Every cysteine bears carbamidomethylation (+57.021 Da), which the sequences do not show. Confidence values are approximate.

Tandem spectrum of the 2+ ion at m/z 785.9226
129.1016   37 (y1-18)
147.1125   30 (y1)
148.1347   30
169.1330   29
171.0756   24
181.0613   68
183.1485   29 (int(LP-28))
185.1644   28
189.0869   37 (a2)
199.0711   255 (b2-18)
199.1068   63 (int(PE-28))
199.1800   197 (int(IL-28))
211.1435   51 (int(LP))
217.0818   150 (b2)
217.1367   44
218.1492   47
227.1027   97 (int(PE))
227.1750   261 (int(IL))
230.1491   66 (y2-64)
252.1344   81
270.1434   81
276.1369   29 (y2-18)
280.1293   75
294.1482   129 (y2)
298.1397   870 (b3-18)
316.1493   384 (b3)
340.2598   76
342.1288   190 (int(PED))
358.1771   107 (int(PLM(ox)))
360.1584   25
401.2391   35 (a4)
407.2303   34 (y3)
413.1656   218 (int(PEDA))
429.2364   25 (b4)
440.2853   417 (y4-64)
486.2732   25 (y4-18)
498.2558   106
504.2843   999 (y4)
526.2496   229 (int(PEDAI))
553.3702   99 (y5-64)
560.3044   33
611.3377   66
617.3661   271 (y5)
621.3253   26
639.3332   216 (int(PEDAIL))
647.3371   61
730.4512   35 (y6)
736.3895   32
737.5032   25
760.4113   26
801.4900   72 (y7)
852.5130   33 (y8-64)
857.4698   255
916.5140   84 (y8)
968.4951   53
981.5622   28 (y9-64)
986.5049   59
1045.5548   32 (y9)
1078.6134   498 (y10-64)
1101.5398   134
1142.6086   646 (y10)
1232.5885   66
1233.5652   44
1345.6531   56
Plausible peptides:
- ESVLPEDAILPLM(ox)K (confidence 99%)
Mods: oxidation on M13
Molecular formula: C70H119N15O23S
Calculated monoisotopic mass: 1569.8324 Da
Share of listed intensity explained: 81%
Backbone bonds with an ion: 12 of 13

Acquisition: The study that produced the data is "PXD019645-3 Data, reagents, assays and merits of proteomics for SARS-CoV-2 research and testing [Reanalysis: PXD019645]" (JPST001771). Sample details: material: cells. Peptides were produced with trypsin as the protease. What were the spectra measured on? Orbitrap Fusion Lumos.